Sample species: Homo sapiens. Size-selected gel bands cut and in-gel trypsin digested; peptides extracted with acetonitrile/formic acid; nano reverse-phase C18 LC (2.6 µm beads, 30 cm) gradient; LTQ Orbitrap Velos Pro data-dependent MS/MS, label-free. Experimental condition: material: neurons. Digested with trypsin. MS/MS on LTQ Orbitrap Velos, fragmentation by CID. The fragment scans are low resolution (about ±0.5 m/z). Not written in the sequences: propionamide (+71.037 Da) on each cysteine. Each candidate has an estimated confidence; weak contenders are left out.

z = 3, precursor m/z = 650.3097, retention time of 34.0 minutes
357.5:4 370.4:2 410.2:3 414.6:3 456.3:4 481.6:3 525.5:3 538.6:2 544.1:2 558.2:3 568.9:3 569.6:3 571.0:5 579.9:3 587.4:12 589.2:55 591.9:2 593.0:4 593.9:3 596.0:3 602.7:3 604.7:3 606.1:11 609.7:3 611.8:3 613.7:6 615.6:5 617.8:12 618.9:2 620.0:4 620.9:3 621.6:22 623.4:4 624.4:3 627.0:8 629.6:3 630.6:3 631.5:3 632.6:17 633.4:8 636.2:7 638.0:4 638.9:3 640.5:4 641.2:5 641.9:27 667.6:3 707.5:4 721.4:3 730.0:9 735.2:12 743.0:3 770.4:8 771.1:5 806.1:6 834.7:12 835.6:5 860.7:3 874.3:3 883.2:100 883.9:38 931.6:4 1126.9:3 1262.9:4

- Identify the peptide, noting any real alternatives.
  SPPGAAGEGPGGADDEGPVRR, almost certain, 99%

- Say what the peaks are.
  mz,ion
883.2,y19(2+)
589.2,y19(3+)
641.9,y13(2+)
621.6,y20(3+)
735.2,y15(2+)
834.7,y18(2+)
770.4,y16(2+)
806.1,y17(2+)
931.6,y20(2+)
410.2,b5

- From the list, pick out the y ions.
  y13, y15, y16, y17, y18, y19 and y20.

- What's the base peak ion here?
  You are looking at y19(2+) at m/z 883.2, which corresponds to the last 19 residues (PGAAGEGPGGADDEGPVRR), charge 2+.

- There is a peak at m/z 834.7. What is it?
  Peak m/z 834.7 -> y18(2+): the last 18 residues (GAAGEGPGGADDEGPVRR), charge 2+.